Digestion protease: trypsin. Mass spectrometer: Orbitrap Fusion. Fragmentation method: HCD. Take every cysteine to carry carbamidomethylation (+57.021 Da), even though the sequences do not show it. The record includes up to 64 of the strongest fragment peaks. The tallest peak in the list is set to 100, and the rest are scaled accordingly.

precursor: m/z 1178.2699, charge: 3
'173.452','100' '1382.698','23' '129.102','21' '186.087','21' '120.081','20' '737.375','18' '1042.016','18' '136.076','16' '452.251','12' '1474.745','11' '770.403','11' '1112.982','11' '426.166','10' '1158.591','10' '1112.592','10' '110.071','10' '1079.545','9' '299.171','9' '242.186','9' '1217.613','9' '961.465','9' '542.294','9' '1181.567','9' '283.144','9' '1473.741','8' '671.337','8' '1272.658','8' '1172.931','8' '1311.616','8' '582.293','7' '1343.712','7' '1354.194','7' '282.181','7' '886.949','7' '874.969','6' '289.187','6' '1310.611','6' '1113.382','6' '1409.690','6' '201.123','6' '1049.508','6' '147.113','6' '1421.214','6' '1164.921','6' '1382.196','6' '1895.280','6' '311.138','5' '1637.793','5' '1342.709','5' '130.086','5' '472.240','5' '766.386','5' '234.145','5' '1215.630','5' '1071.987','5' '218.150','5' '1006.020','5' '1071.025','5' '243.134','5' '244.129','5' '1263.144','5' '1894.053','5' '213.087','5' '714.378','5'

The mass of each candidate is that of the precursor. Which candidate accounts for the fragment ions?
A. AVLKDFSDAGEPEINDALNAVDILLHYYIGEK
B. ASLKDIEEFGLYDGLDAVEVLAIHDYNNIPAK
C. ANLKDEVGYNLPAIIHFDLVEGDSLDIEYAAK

Best fit: C
Compare the matched b and y ions: 1 for A, 2 for B and 19 for C.

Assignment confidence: 99%
Fragment ions: 129.102 y1-H2O, 186.087 b2, 120.081 imm(F), 136.076 imm(Y), 452.251 y4, 770.403 b7, 1158.591 y21²⁺, 110.071 imm(H), 299.171 b3, 1217.613 b11, 961.465 y17²⁺, 542.294 b5, 1181.567 y11, 671.337 b6, 1311.616 y12+i, 1354.194 b25-NH3²⁺, 282.181 int(LPA), 874.969 b16²⁺, 289.187 y3, 1310.611 y12, 1409.690 y13, 201.123 y2-NH3, 147.113 y1, 1382.196 y25²⁺, 1637.793 y15, 130.086 y1-NH3, 472.240 int(KDEV), 218.150 y2, 1006.020 b18²⁺, 1263.144 y23-H2O²⁺